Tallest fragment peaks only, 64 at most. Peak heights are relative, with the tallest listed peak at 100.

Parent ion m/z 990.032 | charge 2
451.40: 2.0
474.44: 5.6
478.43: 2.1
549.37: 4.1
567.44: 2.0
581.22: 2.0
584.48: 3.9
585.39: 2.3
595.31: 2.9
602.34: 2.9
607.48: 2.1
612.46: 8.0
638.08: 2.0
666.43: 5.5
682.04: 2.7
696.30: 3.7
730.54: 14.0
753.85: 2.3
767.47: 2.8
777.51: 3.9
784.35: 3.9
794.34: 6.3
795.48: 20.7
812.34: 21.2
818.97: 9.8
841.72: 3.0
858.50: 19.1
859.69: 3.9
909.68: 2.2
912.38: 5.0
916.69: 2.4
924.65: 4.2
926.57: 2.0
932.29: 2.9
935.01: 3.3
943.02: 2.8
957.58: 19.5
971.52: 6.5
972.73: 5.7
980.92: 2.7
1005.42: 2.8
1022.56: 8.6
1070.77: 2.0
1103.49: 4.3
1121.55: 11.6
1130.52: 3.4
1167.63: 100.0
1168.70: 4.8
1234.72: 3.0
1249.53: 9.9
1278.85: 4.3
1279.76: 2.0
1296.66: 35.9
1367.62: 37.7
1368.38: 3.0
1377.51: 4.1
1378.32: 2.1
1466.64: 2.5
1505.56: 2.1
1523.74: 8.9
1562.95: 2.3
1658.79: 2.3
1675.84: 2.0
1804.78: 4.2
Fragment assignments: 474.44 [y4], 602.34 [y5 +Q], 730.54 [y6 +Q], 858.50 [y7 +Q], 957.58 [y8 +V], 1167.63 [y10 +PI], 1296.66 [y11 +E], 1367.62 [y12 +A], 1466.64 [y13 +V], 1523.74 [y14 +G], 818.97 [y15^2+ +L], 612.46 [b6], 812.34 [b8 +AE], 1022.56 [b10 +PI], 1121.55 [b11 +V], 1249.53 [b12 +Q], 1562.95 [b15 +QQG], 1675.84 [b16 +L], 1804.78 [b17 +E], 595.31 [b6-17], 666.43 [b7-17], 794.34 [b8-18], 795.48 [b8-17], 1005.42 [b10-17], 1103.49 [b11-18], 1658.79 [b16-17], 784.35 [a8], 859.69 [y7 isotope], 1168.70 [y10 isotope]
Peptide call: VNELGVAEPIVQQQGLER
Confidence: secure, 99%
Other possibilities: none in contention
Modified residues: none
Elemental formula: C85H143N25O29
Calculated monoisotopic mass: 1978.0484 Da
Matched intensity: 78%
Residues the ladder does not order: V1-E3, P9-I10

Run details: Species in the dataset: Bathymodiolus thermophilus and Bathymodiolus azoricus. Recorded for this sample: material: gill tissue. Cleaved with trypsin. Fragment tolerance: 0.5 m/z.